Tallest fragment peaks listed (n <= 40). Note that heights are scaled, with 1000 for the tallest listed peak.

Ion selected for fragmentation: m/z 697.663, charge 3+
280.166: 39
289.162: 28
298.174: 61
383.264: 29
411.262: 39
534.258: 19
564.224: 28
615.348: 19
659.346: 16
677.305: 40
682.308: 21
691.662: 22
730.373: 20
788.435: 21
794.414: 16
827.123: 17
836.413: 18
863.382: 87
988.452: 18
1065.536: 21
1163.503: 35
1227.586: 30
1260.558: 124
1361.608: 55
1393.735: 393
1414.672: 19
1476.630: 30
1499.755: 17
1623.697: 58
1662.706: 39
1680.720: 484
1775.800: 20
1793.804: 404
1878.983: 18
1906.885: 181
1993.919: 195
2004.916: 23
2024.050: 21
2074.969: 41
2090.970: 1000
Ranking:
- PSILGFDTPHYWLC(cam)DNR: 99%
Modifications: carbamidomethylation on C14; Calculated monoisotopic mass: 2089.9680 Da; Matched intensity: 82%; Bonds covered: 14 of 16; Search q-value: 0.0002; Organism: Mus musculus; Neutral mass: 2089.967 Da; Order not shown by the fragments: C14-D15, N16-R17
What each peak is: b3-18 = 280.166; y2 = 289.162; b3 = 298.174; a4 = 383.264; b4 = 411.262; y4 = 564.224; b6 = 615.348; y5 = 677.305; precursor-18(3+) = 691.662; b7 = 730.373; y6 = 863.382; y16-18(2+) = 988.452; b10 = 1065.536; y8 = 1163.503; y9 = 1260.558; y10 = 1361.608; b12 = 1414.672; y11 = 1476.630; y12 = 1623.697; y13-18 = 1662.706; y13 = 1680.720; y14-18 = 1775.800; y14 = 1793.804; y15 = 1906.885; y16 = 1993.919; precursor = 2090.970

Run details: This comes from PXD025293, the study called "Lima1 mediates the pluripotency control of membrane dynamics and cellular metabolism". Organism of origin: Mus musculus. Sample details: treatment: proximity-dependent biotinylation of Lima1 interactors; extract: anti-biotin antibody enrichment of biotinylated peptides. Digested with trypsin. Instrument | timsTOF Pro. The software merged each recognised isotope cluster into one peak at charge 1.